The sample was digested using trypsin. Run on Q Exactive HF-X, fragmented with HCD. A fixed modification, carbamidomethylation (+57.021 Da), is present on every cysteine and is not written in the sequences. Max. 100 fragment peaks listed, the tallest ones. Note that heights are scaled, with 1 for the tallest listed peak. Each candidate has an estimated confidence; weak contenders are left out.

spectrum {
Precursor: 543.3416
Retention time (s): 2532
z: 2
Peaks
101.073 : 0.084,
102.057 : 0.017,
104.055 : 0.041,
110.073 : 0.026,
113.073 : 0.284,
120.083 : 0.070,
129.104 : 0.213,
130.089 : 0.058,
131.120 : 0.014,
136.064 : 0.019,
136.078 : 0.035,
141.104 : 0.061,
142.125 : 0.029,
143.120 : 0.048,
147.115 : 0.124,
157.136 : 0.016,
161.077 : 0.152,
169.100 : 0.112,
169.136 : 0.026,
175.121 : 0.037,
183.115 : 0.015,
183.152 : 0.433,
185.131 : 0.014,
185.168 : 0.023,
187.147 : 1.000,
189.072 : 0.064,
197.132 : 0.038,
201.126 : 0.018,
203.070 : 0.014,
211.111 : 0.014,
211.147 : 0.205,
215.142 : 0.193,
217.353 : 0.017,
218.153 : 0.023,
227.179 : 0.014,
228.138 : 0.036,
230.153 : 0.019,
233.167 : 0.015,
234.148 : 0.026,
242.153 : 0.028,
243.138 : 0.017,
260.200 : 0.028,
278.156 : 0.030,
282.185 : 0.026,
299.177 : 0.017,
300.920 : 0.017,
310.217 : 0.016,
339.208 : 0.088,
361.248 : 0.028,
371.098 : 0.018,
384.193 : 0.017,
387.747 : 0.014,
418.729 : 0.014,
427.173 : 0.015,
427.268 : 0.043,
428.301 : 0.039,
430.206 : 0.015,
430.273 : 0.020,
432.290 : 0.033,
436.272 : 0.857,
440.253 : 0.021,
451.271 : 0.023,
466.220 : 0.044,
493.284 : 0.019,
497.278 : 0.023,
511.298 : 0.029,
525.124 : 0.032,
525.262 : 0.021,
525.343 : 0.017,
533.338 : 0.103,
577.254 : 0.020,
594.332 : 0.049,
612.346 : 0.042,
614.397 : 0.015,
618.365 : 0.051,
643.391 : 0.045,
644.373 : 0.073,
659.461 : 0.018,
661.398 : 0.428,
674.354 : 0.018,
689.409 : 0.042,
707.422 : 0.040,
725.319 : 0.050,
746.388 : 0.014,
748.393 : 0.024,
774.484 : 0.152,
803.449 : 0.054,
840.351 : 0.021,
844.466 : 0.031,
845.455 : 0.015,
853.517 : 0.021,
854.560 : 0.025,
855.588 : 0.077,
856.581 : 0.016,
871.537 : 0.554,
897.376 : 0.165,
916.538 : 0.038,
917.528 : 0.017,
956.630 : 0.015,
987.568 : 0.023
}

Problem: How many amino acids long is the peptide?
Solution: 10 residues.

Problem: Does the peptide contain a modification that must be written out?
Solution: No modifications to list.

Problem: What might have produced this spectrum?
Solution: TIPIQTATIK
Certainty: confident

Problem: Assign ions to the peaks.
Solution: imm(Q) 101.073, y1-H2O 129.104, y1-NH3 130.089, y1 147.115, internal IP-CO 183.152, a2 187.147, b2-H2O 197.132, internal IP 211.147, b2 215.142, internal IQ 242.153, y2 260.200, internal PIQ 339.208, y3 361.248, y7 2+ 387.747, y8-H2O 2+ 427.268, y4 432.290, y8 2+ 436.272, internal PIQTA 511.298, y5 533.338, internal PIQTAT 612.346, y6-H2O 643.391, y6-NH3 644.373, y6 661.398, b7-H2O 707.422, y7 774.484, y8 871.537

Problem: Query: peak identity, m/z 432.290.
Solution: Assignment for m/z 432.290: y4, i.e. the last 4 residues (ATIK), charge 1+.

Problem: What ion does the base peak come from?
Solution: m/z 187.147 is a2: the first 2 residues (TI), charge 1+, minus CO.

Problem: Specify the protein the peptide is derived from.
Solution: Serine/threonine-protein kinase PrkC (prkC, A0A2X0QPT4, Brochothrix thermosphacta), residues 293 to 302; it is shared, with other genes numbering 1.